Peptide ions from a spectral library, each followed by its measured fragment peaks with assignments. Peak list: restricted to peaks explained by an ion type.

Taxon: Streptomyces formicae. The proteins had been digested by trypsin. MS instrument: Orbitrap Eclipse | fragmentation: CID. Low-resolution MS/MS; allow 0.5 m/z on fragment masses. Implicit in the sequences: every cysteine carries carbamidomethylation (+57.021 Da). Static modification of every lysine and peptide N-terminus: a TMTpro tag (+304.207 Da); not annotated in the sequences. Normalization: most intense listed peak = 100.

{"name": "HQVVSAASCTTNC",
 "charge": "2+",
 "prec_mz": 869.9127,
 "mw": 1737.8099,
 "mz": [781.36, 768.51, 997.56, 838.52, 926.53, 813.25, 669.45, 971.28, 1084.62, 742.31, 855.40, 670.41, 743.41, 795.36, 1244.65, 1429.69, 909.53],
 "intensity": [100, 80, 53, 47, 33, 29, 28, 28, 26, 24, 16, 16, 14, 12, 12, 12, 11],
 "ion": ["b12++", "b4", "b7", "b5-NH3", "b6", "y7", "b3", "y9", "b8", "y6", "b5", "b3 M+1", "y6 M+1", "y7-H2O", "b9", "b11-NH3", "b6-NH3"]}
ID confidence: 99%